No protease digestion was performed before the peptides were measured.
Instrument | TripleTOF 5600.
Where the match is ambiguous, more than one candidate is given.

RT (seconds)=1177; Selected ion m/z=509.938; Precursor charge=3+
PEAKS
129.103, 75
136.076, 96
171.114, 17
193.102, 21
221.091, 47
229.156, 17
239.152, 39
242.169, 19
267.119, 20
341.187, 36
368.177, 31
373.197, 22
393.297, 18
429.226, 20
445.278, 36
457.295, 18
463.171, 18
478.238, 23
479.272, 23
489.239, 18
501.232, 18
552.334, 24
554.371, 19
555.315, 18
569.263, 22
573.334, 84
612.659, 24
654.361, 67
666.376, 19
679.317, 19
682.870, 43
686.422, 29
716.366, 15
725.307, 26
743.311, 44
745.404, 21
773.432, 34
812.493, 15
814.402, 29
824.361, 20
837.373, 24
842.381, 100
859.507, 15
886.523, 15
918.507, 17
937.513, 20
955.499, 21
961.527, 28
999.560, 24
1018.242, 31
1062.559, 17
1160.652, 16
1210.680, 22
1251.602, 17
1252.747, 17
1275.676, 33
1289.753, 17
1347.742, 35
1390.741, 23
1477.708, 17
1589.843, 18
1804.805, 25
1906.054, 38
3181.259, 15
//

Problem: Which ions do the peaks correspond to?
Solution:
445.278  y5
573.334  y6 +Q
686.422  y7 +I
1160.652  y12
654.361  y13²⁺ +F
682.870  y14²⁺ +G
221.091  b2 +YG
743.311  b7
842.381  b8 +V
478.238  b9²⁺ +I
1347.742  y14-NH3
725.307  b7-H2O
824.361  b8-H2O
193.102  a2
171.114  int(LG)
136.076  imm(Y)

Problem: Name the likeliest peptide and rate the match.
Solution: YGFCKGSVIQKALGG
Confidence: very strong, 99%

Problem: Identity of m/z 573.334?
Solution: m/z 573.334 is assigned as y6, that is, the last 6 residues (QKALGG), charge 1+.

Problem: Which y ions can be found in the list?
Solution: y5, y6, y7, y12, y13 and y14.

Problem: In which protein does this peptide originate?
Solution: Alpha-2-HS-glycoprotein (AHSG, P12763, Bos taurus), residues 227 to 241.

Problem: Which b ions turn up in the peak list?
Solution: b2, b7, b8 and b9.